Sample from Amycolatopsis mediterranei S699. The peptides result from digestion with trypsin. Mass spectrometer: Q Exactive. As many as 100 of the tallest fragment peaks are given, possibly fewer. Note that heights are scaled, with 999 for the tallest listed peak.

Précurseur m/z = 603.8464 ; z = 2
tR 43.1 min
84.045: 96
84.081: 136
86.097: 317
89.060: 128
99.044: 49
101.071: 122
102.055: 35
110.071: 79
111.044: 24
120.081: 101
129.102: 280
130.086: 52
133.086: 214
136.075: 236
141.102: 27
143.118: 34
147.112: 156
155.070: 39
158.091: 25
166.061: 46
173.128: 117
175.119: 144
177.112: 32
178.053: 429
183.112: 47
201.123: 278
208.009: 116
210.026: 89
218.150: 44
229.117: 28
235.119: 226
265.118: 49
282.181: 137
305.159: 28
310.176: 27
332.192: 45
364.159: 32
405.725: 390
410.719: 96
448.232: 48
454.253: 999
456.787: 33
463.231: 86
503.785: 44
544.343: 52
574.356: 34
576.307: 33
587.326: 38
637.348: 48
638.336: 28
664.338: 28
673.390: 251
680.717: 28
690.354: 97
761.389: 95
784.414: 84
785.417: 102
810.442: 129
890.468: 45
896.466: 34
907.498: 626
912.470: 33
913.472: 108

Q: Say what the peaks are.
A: y1 +K at 147.112, y2 +A at 218.150, y3 +N at 332.192, y5 +VL at 544.343, y6 +E at 673.390, y7 +H at 810.442, y7++ at 405.725, y8 +P at 907.498, y8++ at 454.253, y9++ +V at 503.785, b2 +LS at 201.123, y1-H2O at 129.102, y1-NH3 at 130.086, y8-NH3 at 890.468, b2-H2O at 183.112, b3-H2O at 282.181, a2 at 173.128, internal EV at 229.117, internal PH at 235.119, internal PHE at 364.159, internal VPHE at 463.231, internal PHEVLN at 690.354, imm. E-H2O at 84.045, imm. K-NH3 at 84.081, imm. L/I at 86.097, imm. E at 102.055, imm. H at 110.071

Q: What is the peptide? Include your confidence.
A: LSVPHEVLNAK (confidence 0.99)

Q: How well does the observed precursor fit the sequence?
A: +1.2 ppm, based on a calculated m/z of 603.8457.

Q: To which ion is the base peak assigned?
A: The signal at m/z 454.253 is annotated y8++: the last 8 residues (PHEVLNAK), charge 2+.